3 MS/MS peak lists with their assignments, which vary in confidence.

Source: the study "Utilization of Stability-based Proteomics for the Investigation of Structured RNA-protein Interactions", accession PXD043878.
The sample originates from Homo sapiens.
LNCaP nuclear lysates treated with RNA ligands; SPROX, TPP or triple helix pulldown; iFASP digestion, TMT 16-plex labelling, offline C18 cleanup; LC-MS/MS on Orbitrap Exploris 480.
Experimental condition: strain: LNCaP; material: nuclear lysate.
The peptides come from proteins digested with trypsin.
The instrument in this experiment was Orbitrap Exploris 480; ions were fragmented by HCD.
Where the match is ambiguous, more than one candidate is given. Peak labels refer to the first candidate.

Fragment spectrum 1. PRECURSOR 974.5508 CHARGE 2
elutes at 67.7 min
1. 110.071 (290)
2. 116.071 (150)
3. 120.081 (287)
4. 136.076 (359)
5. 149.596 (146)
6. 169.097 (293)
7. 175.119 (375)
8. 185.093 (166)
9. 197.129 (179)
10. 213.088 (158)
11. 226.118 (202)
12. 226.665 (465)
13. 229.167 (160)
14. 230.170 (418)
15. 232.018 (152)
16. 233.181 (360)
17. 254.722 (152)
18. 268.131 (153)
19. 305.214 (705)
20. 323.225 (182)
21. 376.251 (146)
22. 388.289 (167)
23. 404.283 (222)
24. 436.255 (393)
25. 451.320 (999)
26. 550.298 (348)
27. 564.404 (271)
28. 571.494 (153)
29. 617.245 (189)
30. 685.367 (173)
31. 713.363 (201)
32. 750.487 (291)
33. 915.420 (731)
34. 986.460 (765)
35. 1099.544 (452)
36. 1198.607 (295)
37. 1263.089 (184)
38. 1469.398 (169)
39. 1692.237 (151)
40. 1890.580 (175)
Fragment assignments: y1 451.320; b6 986.460; b5 915.420; intact tag 305.214; b7 1099.544; b1 436.255; Y immonium 136.076; b2 550.298; b8 1198.607; y3 750.487; y2 564.404; b3 713.363; a3 685.367
Top hit: (tmtpro)-MNYSDAIVWLK(tmtpro) [99%]

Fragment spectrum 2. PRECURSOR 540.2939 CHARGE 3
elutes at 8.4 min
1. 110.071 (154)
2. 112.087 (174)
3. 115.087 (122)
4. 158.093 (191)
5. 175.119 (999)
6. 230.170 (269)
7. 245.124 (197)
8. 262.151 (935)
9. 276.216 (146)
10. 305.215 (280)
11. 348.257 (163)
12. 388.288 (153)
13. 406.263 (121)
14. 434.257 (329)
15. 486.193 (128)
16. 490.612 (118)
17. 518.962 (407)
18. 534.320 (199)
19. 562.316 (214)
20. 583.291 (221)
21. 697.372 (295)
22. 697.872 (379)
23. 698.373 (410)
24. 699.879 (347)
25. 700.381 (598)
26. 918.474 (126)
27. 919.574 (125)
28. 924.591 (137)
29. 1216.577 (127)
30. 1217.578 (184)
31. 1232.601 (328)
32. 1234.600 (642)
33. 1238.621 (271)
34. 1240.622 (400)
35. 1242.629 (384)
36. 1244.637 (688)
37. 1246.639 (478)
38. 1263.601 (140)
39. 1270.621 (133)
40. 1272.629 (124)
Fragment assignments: y1 175.119; y2 262.151; prec-CH4SO+++ 518.962; b1 434.257; intact tag 305.215; b2 562.316; a2 534.320; y2-NH3 245.124; y1-NH3 158.093; R-NH3 immonium 112.087; a1 406.263
Top hit: (tmtpro)-EQM(ox)K(tmtpro)SESR [98%]

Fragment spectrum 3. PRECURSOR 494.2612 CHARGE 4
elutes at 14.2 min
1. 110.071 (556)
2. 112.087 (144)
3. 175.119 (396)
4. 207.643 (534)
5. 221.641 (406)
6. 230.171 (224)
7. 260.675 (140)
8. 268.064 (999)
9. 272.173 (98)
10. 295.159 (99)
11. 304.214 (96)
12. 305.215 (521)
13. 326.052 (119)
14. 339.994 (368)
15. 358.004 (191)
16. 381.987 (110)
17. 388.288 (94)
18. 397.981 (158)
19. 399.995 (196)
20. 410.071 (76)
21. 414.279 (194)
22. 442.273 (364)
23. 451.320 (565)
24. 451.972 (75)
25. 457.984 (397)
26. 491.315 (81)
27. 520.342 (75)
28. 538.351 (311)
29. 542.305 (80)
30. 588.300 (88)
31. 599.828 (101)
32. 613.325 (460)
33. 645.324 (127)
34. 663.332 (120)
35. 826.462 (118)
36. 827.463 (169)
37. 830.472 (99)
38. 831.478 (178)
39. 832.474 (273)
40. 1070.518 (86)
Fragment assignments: y1 451.320; H immonium 110.071; intact tag 305.215; b1++ 221.641; b1 442.273; y2 538.351; a1 414.279; R-NH3 immonium 112.087; y2-H2O++ 260.675; b8++ 645.324; b2++ 295.159; b7++ 588.300; y2-H2O 520.342
Top hit: (tmtpro)-HM(ox)MIRGENM(ox)SK(tmtpro) [80%]; else (tmtpro)-HMM(ox)IRGENM(ox)SK(tmtpro) [15%]
The site of the modification is ambiguous.